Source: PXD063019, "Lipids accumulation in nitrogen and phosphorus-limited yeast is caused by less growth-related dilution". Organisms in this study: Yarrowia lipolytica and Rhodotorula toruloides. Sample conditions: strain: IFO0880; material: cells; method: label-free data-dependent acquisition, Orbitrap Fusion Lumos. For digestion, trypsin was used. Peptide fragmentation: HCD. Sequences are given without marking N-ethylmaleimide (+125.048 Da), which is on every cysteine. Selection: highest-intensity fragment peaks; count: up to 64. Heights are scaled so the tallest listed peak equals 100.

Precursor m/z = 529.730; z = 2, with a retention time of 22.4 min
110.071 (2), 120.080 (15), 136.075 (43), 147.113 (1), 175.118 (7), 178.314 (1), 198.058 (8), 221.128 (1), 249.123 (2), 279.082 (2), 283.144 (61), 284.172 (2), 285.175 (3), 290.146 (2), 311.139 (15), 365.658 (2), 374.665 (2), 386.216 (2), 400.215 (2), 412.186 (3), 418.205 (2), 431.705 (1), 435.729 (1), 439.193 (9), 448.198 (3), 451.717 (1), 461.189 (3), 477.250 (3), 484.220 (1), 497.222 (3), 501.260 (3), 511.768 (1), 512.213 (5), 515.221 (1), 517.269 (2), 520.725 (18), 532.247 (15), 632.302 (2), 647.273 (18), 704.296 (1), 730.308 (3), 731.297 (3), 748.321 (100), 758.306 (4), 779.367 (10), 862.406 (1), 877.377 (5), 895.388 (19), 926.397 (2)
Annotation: F immonium at 120.08, Y immonium at 136.08, y1 at 175.12, int FT-CO at 221.13, int FT at 249.12, a2 at 283.14, y2 at 290.15, b2 at 311.14, y6-H2O(2+) at 365.66, y6(2+) at 374.67, b3 at 412.19, y3 at 418.21, y7-H2O(2+) at 439.19, y7(2+) at 448.20, y4-NH3 at 515.22, parent-H2O(2+) at 520.73, y4 at 532.25, y5 at 647.27, y6-H2O at 730.31, y6-NH3 at 731.30, y6 at 748.32, y7-H2O at 877.38, y7 at 895.39
Top hit: YFTDNQDR - 99%
Mods: none; Theoretical neutral mass: 1057.4465 Da; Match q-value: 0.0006; Precursor neutral mass: 1057.445 Da; Stretches of unproven order: none